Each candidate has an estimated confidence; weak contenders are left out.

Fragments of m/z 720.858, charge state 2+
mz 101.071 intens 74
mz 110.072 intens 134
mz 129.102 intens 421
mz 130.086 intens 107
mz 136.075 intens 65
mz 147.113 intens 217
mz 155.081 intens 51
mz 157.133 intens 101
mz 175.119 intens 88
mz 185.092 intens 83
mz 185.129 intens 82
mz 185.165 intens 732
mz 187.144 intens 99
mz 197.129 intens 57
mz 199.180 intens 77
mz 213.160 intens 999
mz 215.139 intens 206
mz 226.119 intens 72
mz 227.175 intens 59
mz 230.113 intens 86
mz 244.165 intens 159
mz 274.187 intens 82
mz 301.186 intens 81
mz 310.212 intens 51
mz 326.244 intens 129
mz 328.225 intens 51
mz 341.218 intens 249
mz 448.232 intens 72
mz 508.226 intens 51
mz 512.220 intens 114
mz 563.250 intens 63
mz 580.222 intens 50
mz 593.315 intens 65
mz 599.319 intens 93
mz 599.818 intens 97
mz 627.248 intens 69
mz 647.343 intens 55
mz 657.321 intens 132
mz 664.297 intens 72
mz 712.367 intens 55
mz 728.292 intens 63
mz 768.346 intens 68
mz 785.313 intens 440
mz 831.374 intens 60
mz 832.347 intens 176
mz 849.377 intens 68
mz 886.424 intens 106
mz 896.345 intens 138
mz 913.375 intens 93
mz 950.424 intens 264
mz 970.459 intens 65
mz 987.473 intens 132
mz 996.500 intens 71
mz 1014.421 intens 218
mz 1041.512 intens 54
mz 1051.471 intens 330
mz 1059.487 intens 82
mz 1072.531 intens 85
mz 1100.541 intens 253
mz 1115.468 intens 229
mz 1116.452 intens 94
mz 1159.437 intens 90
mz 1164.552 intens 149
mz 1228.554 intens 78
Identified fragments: 147.113: y1 +K, 512.220: y4 +M(ox)M(ox)A, 627.248: y5 +D, 728.292: y6 +T, 785.313: y7 +G, 913.375: y8 +Q, 1014.421: y9 +T, 1115.468: y10 +T, 1228.554: y11 +L, 213.160: b2 +VL, 326.244: b3 +L, 129.102: y1-18, 130.086: y1-17, 301.186: y3-64, 563.250: y5-64, 664.297: y6-64, 849.377: y8-64, 896.345: y8-17, 950.424: y9-64, 1051.471: y10-64, 1164.552: y11-64, 185.165: a2, 187.144: internal-LT-28, 197.129: internal-LT-18, 199.180: internal-LL-28, 215.139: internal-LT, 227.175: internal-LL, 230.113: internal-TQ, 310.212: internal-LLT-18, 328.225: internal-LLT, 101.071: immonium Q
Putative peptide: VLLTTQGTDM(ox)M(ox)AK - 99%
Cleavages seen: 9 of 12
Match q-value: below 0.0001
Protein match: Cytoplasmic dynein 1 heavy chain 1 (dync1h1, Q2LEK1)
Residues the ladder does not order: V1-L2, M10-A12

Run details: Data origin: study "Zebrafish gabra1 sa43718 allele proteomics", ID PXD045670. Taxon: Danio rerio. Enzyme used for proteolysis: trypsin. Run on Q Exactive.